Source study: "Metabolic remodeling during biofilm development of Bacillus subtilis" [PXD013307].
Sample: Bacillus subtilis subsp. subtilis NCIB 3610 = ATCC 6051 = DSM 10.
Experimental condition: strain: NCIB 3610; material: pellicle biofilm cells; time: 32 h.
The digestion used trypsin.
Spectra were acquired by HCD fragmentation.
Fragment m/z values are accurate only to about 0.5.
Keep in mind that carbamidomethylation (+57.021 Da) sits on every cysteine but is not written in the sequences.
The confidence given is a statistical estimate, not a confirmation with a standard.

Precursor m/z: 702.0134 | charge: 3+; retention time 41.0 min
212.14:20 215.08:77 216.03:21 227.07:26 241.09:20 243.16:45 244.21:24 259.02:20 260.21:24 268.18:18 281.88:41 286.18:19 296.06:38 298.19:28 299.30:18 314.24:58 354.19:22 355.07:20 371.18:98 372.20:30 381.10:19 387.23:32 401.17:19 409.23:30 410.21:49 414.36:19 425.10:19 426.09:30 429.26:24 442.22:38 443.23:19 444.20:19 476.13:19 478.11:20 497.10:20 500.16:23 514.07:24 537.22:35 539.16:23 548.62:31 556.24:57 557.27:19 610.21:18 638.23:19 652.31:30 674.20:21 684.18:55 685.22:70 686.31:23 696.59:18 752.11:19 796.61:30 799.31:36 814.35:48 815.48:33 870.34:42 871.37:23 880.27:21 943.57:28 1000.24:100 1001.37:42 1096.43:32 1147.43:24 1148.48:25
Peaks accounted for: {"y9": 1000.24, "y3": 371.18, "a2": 215.08, "y6": 685.22, "b3": 314.24, "y5": 556.24, "y7": 814.35, "b2": 243.16, "y9 isotope": 1001.37, "b9": 870.34, "y4": 442.22, "b3-18": 296.06, "b4-18": 409.23, "y3 isotope": 372.20, "y8": 943.57, "y10": 1147.43, "b5": 514.07, "b9 isotope": 871.37, "y6 isotope": 686.31, "y5-17": 539.16, "y3-17": 354.19, "y5 isotope": 557.27, "a3": 286.18, "y4-17": 425.10}
Assignment: EIALSPTTGSFGEEENAPVR
ID confidence: almost certain, 99%
Modified residues: none
Elemental formula: C90H142N24O34
Calculated mass: 2103.0120 Da
Precursor error: +3.0 ppm
Explained intensity: 49%
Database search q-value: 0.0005
Source protein: Phosphomethylpyrimidine synthase (thiC, P45740)
Position in protein: 38-57
Species: Bacillus subtilis
Observed mass: 2103.018 Da
Order not fixed by the main ion series: E1-I2, L4-S5, P6-G9, P18-R20